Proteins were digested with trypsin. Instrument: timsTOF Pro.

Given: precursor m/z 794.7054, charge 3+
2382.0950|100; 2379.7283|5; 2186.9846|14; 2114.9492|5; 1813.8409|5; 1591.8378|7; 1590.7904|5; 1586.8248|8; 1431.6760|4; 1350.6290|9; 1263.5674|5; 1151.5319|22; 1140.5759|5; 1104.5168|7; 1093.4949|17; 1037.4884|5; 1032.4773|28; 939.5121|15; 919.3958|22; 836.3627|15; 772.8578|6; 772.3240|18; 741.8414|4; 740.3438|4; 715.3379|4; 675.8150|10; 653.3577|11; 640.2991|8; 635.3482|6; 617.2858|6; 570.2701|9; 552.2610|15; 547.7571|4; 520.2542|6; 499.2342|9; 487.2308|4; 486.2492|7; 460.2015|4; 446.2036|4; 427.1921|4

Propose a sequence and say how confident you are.
PVAC(+57.02)AASDFLAQGGSLGYMHAMK, near certain

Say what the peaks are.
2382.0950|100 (precursor); 2379.7283|5 (unknown); 2186.9846|14 (unknown); 2114.9492|5 (y20); 1813.8409|5 (unknown); 1591.8378|7 (unknown); 1590.7904|5 (unknown); 1586.8248|8 (unknown); 1431.6760|4 (unknown); 1350.6290|9 (y13); 1263.5674|5 (unknown); 1151.5319|22 (y11); 1140.5759|5 (unknown); 1104.5168|7 (unknown); 1093.4949|17 (y21++); 1037.4884|5 (y9); 1032.4773|28 (b10); 939.5121|15 (unknown); 919.3958|22 (b9); 836.3627|15 (unknown); 772.8578|6 (unknown); 772.3240|18 (b8); 741.8414|4 (unknown); 740.3438|4 (unknown); 715.3379|4 (unknown); 675.8150|10 (y13++); 653.3577|11 (unknown); 640.2991|8 (y12++); 635.3482|6 (unknown); 617.2858|6 (y5); 570.2701|9 (b6); 552.2610|15 (b6-H2O); 547.7571|4 (y10++); 520.2542|6 (unknown); 499.2342|9 (b5); 487.2308|4 (unknown); 486.2492|7 (y4); 460.2015|4 (unknown); 446.2036|4 (unknown); 427.1921|4 (unknown)

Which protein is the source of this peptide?
Carboxyl transferase (Amuc_0201, B2UM96), residues 88 to 110.

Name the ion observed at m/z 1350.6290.
m/z 1350.6290 represents y13, namely the last 13 residues (AQGGSLGYMHAMK), charge 1+.